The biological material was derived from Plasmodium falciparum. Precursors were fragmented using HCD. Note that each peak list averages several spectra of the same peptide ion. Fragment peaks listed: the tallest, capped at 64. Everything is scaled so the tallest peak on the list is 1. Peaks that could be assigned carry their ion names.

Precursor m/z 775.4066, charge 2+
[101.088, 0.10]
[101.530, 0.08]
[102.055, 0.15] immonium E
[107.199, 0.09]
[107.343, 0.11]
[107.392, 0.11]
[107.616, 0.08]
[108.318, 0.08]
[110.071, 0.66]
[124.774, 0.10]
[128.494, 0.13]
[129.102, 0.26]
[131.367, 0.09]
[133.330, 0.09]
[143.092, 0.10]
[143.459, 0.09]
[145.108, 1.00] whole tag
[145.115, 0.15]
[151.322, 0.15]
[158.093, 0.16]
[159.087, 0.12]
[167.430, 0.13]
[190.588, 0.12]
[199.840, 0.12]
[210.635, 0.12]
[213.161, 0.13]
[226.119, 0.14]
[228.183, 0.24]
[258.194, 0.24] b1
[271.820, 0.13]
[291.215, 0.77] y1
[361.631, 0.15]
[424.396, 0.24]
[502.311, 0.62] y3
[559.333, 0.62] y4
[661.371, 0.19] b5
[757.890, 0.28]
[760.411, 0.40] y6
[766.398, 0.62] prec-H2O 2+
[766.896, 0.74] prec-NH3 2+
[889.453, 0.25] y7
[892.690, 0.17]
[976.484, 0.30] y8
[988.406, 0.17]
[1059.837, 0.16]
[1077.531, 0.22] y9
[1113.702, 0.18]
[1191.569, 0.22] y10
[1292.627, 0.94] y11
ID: [iTRAQ4plex]-ITNTSENSGPNK[iTRAQ4plex]
How sure: 99%
Formula: C58[13C]6H108N18[15N]2O24; Bond coverage: 9 of 11; Residues whose order the peaks leave open: N7-S8, P10-N11